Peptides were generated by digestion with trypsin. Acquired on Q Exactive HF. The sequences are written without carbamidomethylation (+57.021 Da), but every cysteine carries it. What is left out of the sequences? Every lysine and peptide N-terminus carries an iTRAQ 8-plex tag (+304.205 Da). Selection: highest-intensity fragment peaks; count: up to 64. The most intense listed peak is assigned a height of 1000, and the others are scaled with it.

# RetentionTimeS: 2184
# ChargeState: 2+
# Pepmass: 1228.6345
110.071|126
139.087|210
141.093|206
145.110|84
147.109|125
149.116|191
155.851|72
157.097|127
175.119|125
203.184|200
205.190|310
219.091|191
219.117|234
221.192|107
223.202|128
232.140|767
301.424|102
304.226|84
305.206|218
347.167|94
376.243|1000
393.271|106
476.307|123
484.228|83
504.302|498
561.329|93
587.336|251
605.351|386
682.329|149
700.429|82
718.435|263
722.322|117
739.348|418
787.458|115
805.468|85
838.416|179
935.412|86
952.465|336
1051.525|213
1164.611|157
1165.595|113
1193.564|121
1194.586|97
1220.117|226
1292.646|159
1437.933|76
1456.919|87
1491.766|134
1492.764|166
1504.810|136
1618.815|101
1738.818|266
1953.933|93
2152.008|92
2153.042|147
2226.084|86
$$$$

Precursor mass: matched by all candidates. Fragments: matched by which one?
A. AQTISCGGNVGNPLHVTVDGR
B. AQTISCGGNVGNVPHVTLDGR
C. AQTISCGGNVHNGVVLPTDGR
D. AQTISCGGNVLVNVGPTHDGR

AQTISCGGNVLVNVGPTHDGR, listed as D. b and y ions with a match: 12 for A, 12 for B, 12 for C and 19 for D.

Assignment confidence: 99%
Labelled peaks: 110.071 is imm H, 157.097 is VG internal, 175.119 is y1, 232.140 is y2, 347.167 is y3, 376.243 is b1, 476.307 is a2, 484.228 is y4, 504.302 is b2, 587.336 is b3-H2O, 605.351 is b3, 682.329 is y6, 700.429 is b4-H2O, 718.435 is b4, 722.322 is y7-NH3, 739.348 is y7, 787.458 is b5-H2O, 805.468 is b5, 838.416 is y8, 952.465 is y9, 1051.525 is y10, 1164.611 is y11, 1220.117 is parent-NH3 2+, 1292.646 is b10, 1491.766 is y15, 1492.764 is y15 isotope, 1504.810 is b12, 1738.818 is y17